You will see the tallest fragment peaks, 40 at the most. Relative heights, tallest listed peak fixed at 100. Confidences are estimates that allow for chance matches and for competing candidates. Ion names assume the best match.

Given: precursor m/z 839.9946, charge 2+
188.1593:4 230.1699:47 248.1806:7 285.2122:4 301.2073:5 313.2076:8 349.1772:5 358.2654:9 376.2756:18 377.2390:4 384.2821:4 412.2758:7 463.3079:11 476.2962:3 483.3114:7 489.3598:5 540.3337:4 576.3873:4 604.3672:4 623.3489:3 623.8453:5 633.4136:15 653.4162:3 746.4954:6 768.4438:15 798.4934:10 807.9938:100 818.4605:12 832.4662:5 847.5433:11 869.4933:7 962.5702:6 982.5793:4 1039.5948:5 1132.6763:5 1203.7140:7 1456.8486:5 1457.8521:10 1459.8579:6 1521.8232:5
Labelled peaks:
ion	m/z
y1 +K[TMT6plex]	376.2756
y2 +S	463.3079
y3 +L	576.3873
y4 +G	633.4136
y5 +I	746.4954
y6 +T	847.5433
y7 +D	962.5702
y9 +GL	1132.6763
y10 +A	1203.7140
y1-H2O	358.2654
b2-CH4SO	412.2758
b3-CH4SO	483.3114
b4-CH4SO	540.3337
b5-CH4SO	653.4162
b6-CH4SO	768.4438
b7-CH4SO	869.4933
b8-CH4SO	982.5793
b9-CH4SO	1039.5948
precursor-CH4SO²⁺	807.9938
whole tag	230.1699
Interpretation: [TMT6plex]-M[Oxidation]VAGLDTIGLSK[TMT6plex]
Reliability: firm
PTMs: a TMT 6/10/11-plex tag on the N-terminus, oxidation on M1 and a TMT 6/10/11-plex tag on K12; Formula: C68[13C]8H133N15[15N]2O22S; Calculated mass: 1677.9741 Da; Intensity explained: 72%; Bond coverage: 9 of 11; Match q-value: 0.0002; Protein match: Leucine-rich PPR motif-containing protein, mitochondrial (Lrpprc, Q6PB66); Residues: 1163-1174; Observed mass: 1677.975 Da; Order not fixed by the main ion series: M1-V2, G4-L5

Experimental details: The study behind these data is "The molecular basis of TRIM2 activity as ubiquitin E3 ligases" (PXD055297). Species in the dataset: Homo sapiens and Mus musculus. Recorded for this sample: method: TMT isobaric labelling, high pH reversed-phase fractionation, nanoLC-MS/MS DDA; fraction: fraction 3. The protein sample was treated with trypsin for digestion. The experiment used HCD for fragmentation.